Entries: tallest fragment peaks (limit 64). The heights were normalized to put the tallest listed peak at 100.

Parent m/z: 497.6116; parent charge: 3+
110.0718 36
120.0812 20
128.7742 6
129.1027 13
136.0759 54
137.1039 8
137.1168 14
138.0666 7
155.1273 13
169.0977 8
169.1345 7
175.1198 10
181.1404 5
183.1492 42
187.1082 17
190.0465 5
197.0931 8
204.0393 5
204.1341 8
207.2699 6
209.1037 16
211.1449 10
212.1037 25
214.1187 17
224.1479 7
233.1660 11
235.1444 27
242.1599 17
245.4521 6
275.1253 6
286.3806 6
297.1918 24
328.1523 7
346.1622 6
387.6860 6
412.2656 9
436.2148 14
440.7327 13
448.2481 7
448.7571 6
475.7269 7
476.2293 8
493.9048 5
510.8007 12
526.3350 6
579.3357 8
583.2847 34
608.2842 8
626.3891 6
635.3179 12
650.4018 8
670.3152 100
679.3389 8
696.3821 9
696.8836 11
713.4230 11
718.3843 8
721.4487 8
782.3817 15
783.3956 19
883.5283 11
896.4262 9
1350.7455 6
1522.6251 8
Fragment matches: 155.1273: y1 +K[+8.0142], 242.1599: y2 +S, 412.2656: y4 +GI, 626.3891: y6 +TL, 713.4230: y7 +S, 883.5283: y9 +AV, 510.8007: y10^2 +H, 579.3357: y11^2 +H, 696.3821: y13^2 +YA, 608.2842: b5, 679.3389: b6 +A, 137.1168: y1-18, 224.1479: y2-18, 235.1444: a2, 346.1622: int AHH, 110.0718: immonium H, 136.0759: immonium Y, 696.8836: y13^2 M+1
Candidate: VYAHHAVSTLGISK[+8.0142]
How sure: 99%
Mods: a heavy SILAC label on K14
Calculated monoisotopic mass: 1489.8133 Da
Mass error: -0.2 ppm
Intensity explained: 31%
Measured neutral mass: 1489.813 Da

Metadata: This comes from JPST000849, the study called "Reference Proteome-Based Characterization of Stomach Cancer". The sample derives from Homo sapiens. Gastric cancer cell lysates mixed with a heavy SILAC-labelled reference proteome, digested, peptides fractionated, and fractions analysed by LC-MS/MS on a Q Exactive. The digest was prepared with trypsin. The fragmentation method was HCD, and the measurements were made on Q Exactive.